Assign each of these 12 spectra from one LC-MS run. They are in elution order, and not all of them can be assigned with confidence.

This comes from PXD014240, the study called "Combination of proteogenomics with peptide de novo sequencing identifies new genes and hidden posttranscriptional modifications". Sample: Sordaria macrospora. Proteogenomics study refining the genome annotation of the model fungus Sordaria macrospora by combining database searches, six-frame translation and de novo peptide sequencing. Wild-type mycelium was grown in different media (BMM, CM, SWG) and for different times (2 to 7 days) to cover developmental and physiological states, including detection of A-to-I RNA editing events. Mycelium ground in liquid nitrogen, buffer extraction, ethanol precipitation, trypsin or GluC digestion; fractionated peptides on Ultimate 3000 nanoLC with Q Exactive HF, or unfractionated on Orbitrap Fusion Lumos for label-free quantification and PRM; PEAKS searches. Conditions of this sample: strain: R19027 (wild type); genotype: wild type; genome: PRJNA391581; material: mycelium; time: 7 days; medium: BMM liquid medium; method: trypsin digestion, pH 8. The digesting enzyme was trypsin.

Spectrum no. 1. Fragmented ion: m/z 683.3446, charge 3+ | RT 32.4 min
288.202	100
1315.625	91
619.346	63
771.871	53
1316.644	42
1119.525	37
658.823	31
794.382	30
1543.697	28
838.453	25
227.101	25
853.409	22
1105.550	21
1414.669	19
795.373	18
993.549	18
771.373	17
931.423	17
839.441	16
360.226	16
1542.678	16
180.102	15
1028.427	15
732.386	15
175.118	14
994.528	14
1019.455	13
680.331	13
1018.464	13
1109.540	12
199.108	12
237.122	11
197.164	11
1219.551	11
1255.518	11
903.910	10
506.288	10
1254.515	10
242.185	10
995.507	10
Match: KLTYPEPVTSHNYNDLR with an M+1 precursor [near certain, 99%]
Ions assigned: y1 175.118; b2 242.185; y2 288.202; b4 506.288; y5 680.331; b6 732.386; y13^2 771.373; y13^2 M+1 771.871; y6 794.382; y7 931.423; y8 1018.464; y9 1119.525; y11 1315.625

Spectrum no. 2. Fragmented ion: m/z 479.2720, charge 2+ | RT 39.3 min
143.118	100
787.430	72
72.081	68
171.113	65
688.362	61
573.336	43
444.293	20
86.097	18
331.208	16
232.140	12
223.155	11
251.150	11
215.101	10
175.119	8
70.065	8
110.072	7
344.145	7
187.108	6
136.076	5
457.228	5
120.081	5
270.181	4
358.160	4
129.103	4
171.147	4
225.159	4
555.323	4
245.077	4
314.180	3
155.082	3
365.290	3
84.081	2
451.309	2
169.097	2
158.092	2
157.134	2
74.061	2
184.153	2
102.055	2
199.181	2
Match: AVVN(+0.98)ELVGR [near certain, 99%]
Precursor error: +0.4 ppm
Ions assigned: Imm-V 72.081; Imm-L/I 86.097; Imm-E 102.055; a2 143.118; y1-NH3 158.092; b2 171.113; y1 175.119; int VN(+0.98)-CO 187.108; int VN(+0.98) 215.101; y2 232.140; int N(+0.98)E 245.077; b3 270.181; y3-NH3 314.180; y3 331.208; int VN(+0.98)E 344.145; int N(+0.98)EL 358.160; y4 444.293; int VN(+0.98)EL 457.228; y5-H2O 555.323; y5 573.336; y6 688.362; y7 787.430

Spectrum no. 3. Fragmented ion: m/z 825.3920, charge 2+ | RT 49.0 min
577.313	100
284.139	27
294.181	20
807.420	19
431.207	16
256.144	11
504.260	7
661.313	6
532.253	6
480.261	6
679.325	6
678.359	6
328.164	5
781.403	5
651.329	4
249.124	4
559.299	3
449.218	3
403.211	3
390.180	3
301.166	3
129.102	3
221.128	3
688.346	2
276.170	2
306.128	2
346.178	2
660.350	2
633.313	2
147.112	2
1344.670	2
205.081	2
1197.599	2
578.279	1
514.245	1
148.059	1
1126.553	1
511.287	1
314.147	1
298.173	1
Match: IPDGKPENQFAFTGE [likely, 80%]
Ions assigned: y1 148.059; y2 205.081; a3 298.173; y3 306.128; b5 511.287; b10 1126.553; b11 1197.599; b12 1344.670

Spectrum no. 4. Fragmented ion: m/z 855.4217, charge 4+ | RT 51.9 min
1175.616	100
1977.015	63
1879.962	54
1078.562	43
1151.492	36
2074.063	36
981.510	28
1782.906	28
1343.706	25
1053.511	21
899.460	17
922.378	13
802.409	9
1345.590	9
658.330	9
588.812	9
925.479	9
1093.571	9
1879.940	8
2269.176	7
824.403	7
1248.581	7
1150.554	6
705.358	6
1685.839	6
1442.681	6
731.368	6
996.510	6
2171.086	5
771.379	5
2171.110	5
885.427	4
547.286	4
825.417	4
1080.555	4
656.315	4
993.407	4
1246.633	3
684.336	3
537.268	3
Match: S(+79.97)AAPSPPHSAPAPPPPPPPSSAPAPPPLSHSPSTR [long shot, 35%]; else SAAPS(+79.97)PPHSAPAPPPPPPPSSAPAPPPLSHSPSTR [long shot, 35%]; else SAAPSPPHS(+79.97)APAPPPPPPPSSAPAPPPLSHSPSTR [long shot, 15%]
Ions assigned (first sequence): int PPPSSA 537.268; y5 547.286; y6 684.336; y7 771.379; b10-H3PO4 885.427; y9 981.510; b12-H3PO4 1053.511; y10 1078.562; b13-H3PO4 1150.554; b12 1151.492; y11 1175.616; y13 1343.706; b14 1345.590; y17 1685.839; y18 1782.906; y19 1879.962; y20 1977.015; y21 2074.063; y22 2171.110

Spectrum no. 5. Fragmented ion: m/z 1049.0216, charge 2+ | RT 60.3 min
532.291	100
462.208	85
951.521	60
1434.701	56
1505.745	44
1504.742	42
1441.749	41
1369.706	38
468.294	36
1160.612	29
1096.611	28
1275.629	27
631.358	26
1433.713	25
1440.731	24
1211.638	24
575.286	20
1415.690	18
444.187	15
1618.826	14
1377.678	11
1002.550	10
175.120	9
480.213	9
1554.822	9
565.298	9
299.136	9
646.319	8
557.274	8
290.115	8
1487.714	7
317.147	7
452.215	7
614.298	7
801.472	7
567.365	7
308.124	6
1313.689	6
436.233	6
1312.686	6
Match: ATGSYIAGTN(+0.98)GTSNGIVPM(+15.99)LR [near certain, 98%]
Precursor error: +3.7 ppm
Ions assigned: y1 175.120; int GSY-H2O 290.115; b4-H2O 299.136; int GSY 308.124; b4 317.147; a5 452.215; y4-CH4SO 468.294; b5 480.213; y4 532.291; y5-CH4SO 567.365; b6-H2O 575.286; y5 631.358; b7-H2O 646.319; y7 801.472; y9 1002.550; y11-CH4SO 1096.611; y11 1160.612; y12-CH4SO 1211.638; y12 1275.629; y13-CH4SO 1312.686; y13-CH4SO M+1 1313.689; y14-CH4SO 1369.706; y14-H2O 1415.690; y14 1433.713; y15-NH3 1487.714; y15 1504.742; y15 M+1 1505.745

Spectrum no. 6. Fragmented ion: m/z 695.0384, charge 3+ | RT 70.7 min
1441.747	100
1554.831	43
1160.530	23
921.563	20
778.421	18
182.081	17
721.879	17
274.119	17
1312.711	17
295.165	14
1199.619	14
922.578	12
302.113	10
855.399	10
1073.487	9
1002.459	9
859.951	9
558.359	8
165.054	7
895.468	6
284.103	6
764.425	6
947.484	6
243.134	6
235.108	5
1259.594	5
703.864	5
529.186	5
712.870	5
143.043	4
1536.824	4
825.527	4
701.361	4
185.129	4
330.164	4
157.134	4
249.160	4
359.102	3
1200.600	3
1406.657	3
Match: KLTSKPSNDDLLEIYALY [very likely, 90%]
Precursor error: +2.3 ppm
Ions assigned: int AL-CO 157.134; y1 182.081; int AL 185.129; int YA 235.108; int LE 243.134; y2 295.165; int PSNDD 529.186; b5 558.359; b13-NH3^2 712.870; b11 1199.619; b12 1312.711; b13 1441.747; b14-H2O 1536.824; b14 1554.831

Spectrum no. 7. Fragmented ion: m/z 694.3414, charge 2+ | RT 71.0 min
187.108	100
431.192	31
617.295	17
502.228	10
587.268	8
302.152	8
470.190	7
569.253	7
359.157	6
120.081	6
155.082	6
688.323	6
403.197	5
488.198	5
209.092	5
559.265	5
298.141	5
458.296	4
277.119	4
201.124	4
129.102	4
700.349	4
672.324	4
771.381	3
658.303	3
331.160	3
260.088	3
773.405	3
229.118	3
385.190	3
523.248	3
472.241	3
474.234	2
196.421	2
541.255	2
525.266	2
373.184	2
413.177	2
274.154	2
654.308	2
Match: EVSDGVIAPGFEPA [very likely, 90%]
Precursor error: +1.1 ppm
Ions assigned: Imm-F 120.081; int PG 155.082; y2 187.108; a2 201.124; b2 229.118; int SDG 260.088; int FE 277.119; b3-H2O 298.141; int PGF 302.152; int VSDG 359.157; int APGF 373.184; int PGFE 431.192; b5-H2O 470.190; b5 488.198; y5-H2O 502.228; b6-H2O 569.253; b6 587.268; y6 617.295; y7 688.323; b7 700.349; b8 771.381

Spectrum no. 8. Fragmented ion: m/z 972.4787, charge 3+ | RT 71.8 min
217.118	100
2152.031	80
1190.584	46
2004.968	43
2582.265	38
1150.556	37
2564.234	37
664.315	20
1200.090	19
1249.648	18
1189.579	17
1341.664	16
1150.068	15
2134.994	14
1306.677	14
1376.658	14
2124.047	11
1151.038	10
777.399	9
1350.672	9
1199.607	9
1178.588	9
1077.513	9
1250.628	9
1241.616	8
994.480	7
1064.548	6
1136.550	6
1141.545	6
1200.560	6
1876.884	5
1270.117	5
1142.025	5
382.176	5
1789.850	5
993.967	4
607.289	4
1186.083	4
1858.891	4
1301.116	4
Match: HTRPGLLSMANAGPNTNGSQFFVTTVPT [very likely, 85%]
Precursor error: -8.7 ppm
Ions assigned: y2 217.118; b20-H2O^2 993.967; b20-NH3^2 994.480; b10 1064.548; b22-NH3^2 1141.545; b22^2 1150.068; b11 1178.588; b23-H2O^2 1190.584; b23^2 1199.607; b24-NH3^2 1241.616; b12 1249.648; b13 1306.677; b26-NH3^2 1341.664; b18 1789.850; b19-H2O 1858.891; b19 1876.884; b20 2004.968; a21 2124.047; b21-NH3 2134.994; b21 2152.031; b25-H2O 2582.265

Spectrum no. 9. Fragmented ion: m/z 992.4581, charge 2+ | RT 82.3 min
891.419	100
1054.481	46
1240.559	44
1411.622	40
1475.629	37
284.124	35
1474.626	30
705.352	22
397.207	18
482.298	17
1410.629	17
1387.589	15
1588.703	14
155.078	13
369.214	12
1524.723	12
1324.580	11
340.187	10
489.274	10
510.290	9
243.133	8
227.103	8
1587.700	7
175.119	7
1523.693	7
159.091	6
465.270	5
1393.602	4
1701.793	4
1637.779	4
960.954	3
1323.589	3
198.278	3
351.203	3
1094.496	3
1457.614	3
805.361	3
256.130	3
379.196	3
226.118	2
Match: unassigned

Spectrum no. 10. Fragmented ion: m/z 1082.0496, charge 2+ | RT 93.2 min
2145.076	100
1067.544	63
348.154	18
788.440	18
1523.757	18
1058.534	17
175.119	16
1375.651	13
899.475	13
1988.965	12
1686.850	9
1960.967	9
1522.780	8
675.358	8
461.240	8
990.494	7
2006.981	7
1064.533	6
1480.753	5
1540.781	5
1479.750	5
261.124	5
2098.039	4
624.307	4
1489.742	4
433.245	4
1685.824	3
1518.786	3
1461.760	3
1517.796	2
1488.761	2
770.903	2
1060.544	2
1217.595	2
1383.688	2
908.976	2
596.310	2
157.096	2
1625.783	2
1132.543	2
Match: SPYIYPLYGLGELPQGFAR, carrying a sodium ion in place of a proton (+21.982 Da) at an undetermined site [toss-up, 40%]
Ions assigned: a2 157.096; y1 175.119; b3 348.154; a4 433.245; b4 461.240; a5 596.310; b5 624.307; y6 675.358; y7 788.440; y16-H2O^2 899.475; b12 1375.651; b13 1488.761; y14-NH3 1522.780; y15-NH3 1685.824; y17-H2O 1960.967; b18 1988.965

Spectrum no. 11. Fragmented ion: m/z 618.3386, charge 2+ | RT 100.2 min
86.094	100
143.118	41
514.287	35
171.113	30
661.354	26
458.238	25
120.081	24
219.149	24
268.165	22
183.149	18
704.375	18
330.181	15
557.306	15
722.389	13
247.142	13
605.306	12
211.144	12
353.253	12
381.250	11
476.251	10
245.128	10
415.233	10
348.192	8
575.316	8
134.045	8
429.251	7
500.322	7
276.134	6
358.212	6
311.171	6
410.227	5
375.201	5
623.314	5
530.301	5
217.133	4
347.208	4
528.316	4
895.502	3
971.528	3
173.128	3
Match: FVTVGAFPIGID [very likely, 90%]
Precursor error: +2.3 ppm
Ions assigned: Imm-F 120.081; y1 134.045; int IG-CO 143.118; int IG 171.113; int PI-CO 183.149; int PI 211.144; int FP-CO 217.133; a2 219.149; int FP 245.128; b2 247.142; int PIG 268.165; int GAF 276.134; b3-H2O 330.181; b3 348.192; int FPI 358.212; int VGAF 375.201; int PIGI 381.250; int FPIG 415.233; b4-H2O 429.251; y5 514.287; b6-H2O 557.306; b6 575.316; y6 661.354; b7-H2O 704.375; b7 722.389; b10-H2O 971.528

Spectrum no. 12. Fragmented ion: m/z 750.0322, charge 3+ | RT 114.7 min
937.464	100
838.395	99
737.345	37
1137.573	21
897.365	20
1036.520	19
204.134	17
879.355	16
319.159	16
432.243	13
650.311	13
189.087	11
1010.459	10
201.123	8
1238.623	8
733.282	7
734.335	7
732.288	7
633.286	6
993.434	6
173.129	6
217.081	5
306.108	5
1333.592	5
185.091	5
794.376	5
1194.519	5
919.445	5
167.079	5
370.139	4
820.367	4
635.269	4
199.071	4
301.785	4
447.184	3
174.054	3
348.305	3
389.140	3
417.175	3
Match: DTNGSQFFITTVVTSW(+31.99)LDGK [very likely, 90%]
Precursor error: +2.3 ppm
Ions assigned: int TV-CO 173.129; a2 189.087; b2-H2O 199.071; int TV 201.123; y2 204.134; b2 217.081; int SW(+31.99) 306.108; y3 319.159; b4-H2O 370.139; y4 432.243; int W(+31.99)LD 447.184; y5-NH3 633.286; y5 650.311; b7-H2O 732.288; b7-NH3 733.282; y6 737.345; y7 838.395; b8-H2O 879.355; b8 897.365; y8-H2O 919.445; y8 937.464; b9-NH3 993.434; b9 1010.459; y9 1036.520; y10 1137.573; b11-H2O 1194.519; y11 1238.623